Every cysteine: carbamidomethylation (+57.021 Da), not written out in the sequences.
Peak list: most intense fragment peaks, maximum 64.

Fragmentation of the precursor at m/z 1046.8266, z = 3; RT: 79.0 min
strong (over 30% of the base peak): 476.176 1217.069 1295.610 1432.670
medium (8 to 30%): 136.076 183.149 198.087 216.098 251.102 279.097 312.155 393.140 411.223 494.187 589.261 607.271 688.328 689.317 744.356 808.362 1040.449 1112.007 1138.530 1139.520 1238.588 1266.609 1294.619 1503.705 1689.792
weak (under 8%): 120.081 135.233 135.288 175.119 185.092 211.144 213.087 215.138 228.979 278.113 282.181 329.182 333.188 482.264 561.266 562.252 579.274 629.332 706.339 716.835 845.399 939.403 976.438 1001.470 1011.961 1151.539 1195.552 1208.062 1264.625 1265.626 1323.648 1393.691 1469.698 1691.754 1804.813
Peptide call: DYNTLVPIAEAFDWGHGVITMGASMESAR (prob. 95%)
Formula: C138H208N36O44S2 | Calculated mass: 3137.4587 Da | Precursor mass error: -0.2 ppm | Intensity explained: 72% | Observed mass: 3137.458 Da | Order not shown by the fragments: D1-Y2, P7-I8, A9-E10, G15-I19, G22-E26, S27-A28
Identified fragments: 120.08 F immonium; 136.08 Y immonium; 175.12 y1; 183.15 int. PI-CO; 198.09 int. NT-H2O; 211.14 int. PI; 215.14 int. TL; 216.10 int. NT; 251.10 a2; 278.11 int. YN; 279.10 b2; 282.18 int. PIA; 329.18 int. NTL; 333.19 y3; 393.14 b3; 411.22 int. PIAE; 476.18 b4-H2O; 482.26 int. PIAEA; 494.19 b4; 579.27 a5; 589.26 b5-H2O; 607.27 b5; 629.33 int. PIAEAF; 688.33 b6-H2O; 689.32 b6-NH3; 706.34 b6; 808.36 y8; 845.40 y16 2+; 939.40 y9; 976.44 y18 2+; 1011.96 y19 2+; 1040.45 y10; 1112.01 y21 2+; 1208.06 y23-H2O 2+; 1217.07 y23 2+; 1266.61 y24 2+; 1432.67 b13-NH3; 1503.71 y15; 1689.79 y16; 1804.81 y17

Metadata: Conditions of this sample: organism: Metallosphaera javensis and Candidatus Micrarchaeota ARM-1; material: whole cells; treatment: co-culture with symbiont ARM-1. The digesting enzyme was trypsin. Acquisition details: instrument Orbitrap Exploris 480, fragmentation HCD.